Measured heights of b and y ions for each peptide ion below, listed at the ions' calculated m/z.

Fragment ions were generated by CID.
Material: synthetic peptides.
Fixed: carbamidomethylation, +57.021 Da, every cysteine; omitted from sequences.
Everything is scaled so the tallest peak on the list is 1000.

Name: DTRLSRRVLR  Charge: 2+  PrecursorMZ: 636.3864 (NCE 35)
	1156.739|1 "y9"
	1097.654|37 "b9"
	1055.691|3 "y8"
	984.570|13 "b8"
	899.590|11 "y7"
	885.501|3 "b7"
	786.506|8 "y6"
	729.400|17 "b6"
	699.474|11 "y5"
	578.873|1000 "y9(2+)"
	573.299|32 "b5"
	549.331|227 "b9(2+)"
	543.373|74 "y4"
	528.349|41 "y8(2+)"
	486.267|22 "b4"
	450.299|19 "y7(2+)"
	443.254|2 "b7(2+)"
	393.756|8 "y6(2+)"
	387.271|17 "y3"
	373.183|14 "b3"
	365.204|8 "b6(2+)"
	350.240|2 "y5(2+)"
	288.203|12 "y2"
	287.153|2 "b5(2+)"
	217.082|6 "b2"

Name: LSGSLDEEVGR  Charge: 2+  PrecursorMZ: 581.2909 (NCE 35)
	1048.491|213 "y10"
	987.463|22 "b10"
	961.458|896 "y9"
	930.441|119 "b9"
	904.437|154 "y8"
	831.373|65 "b8"
	817.405|479 "y7"
	704.321|1000 "y6"
	702.330|50 "b7"
	589.294|316 "y5"
	573.288|145 "b6"
	524.749|323 "y10(2+)"
	481.233|178 "y9(2+)"
	460.251|252 "y4"
	458.261|162 "b5"
	452.722|18 "y8(2+)"
	409.206|55 "y7(2+)"
	352.664|2 "y6(2+)"
	345.177|112 "b4"
	331.209|167 "y3"
	295.151|1 "y5(2+)"
	258.145|16 "b3"
	232.140|205 "y2"
	201.123|126 "b2"
	175.119|13 "y1"

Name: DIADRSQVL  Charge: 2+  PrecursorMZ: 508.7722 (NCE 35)
	885.442|237 "b8"
	788.426|429 "y7"
	786.374|319 "b7"
	717.389|71 "y6"
	658.315|90 "b6"
	602.362|18 "y5"
	571.283|41 "b5"
	451.259|8 "y8(2+)"
	446.261|28 "y4"
	443.225|1000 "b8(2+)"
	415.182|15 "b4"
	394.717|73 "y7(2+)"
	393.691|31 "b7(2+)"
	359.229|19 "y3"
	359.198|19 "y6(2+)"
	329.661|48 "b6(2+)"
	301.685|1 "y5(2+)"
	300.155|34 "b3"
	231.170|132 "y2"
	229.118|144 "b2"

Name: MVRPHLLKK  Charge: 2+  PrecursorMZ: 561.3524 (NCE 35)
	990.657|4 "y8"
	975.592|452 "b8"
	891.589|29 "y7"
	847.497|1000 "b7"
	735.488|235 "y6"
	734.413|342 "b6"
	638.435|18 "y5"
	621.329|156 "b5"
	501.376|66 "y4"
	495.832|46 "y8(2+)"
	488.300|720 "b8(2+)"
	484.270|49 "b4"
	446.298|22 "y7(2+)"
	424.252|211 "b7(2+)"
	388.292|93 "y3"
	387.217|148 "b3"
	368.247|40 "y6(2+)"
	367.710|161 "b6(2+)"
	311.168|38 "b5(2+)"
	275.208|94 "y2"
	251.192|7 "y4(2+)"
	231.116|26 "b2"